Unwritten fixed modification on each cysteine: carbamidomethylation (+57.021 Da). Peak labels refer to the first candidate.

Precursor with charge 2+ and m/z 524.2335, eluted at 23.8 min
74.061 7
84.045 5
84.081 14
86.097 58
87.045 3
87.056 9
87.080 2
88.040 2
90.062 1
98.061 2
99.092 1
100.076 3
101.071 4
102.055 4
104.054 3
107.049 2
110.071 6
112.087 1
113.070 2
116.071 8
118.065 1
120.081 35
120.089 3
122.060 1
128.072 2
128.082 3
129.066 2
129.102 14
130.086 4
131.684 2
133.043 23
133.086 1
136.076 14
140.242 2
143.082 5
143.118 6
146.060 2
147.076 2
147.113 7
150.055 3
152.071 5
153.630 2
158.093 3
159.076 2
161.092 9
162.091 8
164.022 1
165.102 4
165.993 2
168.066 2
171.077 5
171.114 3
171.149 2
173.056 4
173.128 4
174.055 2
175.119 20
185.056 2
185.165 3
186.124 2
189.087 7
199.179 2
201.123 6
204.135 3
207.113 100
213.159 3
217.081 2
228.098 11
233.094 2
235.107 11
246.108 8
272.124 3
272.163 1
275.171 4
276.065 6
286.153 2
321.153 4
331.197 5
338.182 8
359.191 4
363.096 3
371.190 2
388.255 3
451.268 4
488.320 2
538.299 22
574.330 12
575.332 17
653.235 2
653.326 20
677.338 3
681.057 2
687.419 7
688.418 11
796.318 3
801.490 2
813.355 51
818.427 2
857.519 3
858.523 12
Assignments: y1 175.119, y2 338.182, y3 451.268, y4 538.299, y5 653.326, y6 813.355, b2 235.107, y1-NH3 158.093, y2-NH3 321.153, a2 207.113, int SL-CO 173.128, int SL 201.123, int CD 276.065, int CDS 363.096, immonium L/I 86.097, immonium D 88.040, immonium R-NH3 112.087, immonium F 120.081, immonium C(cam) 133.043, immonium Y 136.076
Rank 1: SFCDSLYR
How sure: 0.99
Mods: only the fixed ones | Monoisotopic mass: 1046.4491 Da | Precursor error: +3.2 ppm | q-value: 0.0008 | From protein: Uncharacterized protein (HMP0721_1224, E6MGU1) | Observed mass: 1046.452 Da | Residues the ladder does not order: S1-F2

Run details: The study covers Anaerostipes caccae and Pseudoramibacter alactolyticus. Experimental condition: material: cells; time: mid-exponential phase. Cleaved with trypsin. Fragmentation by HCD; spectra measured on Q Exactive.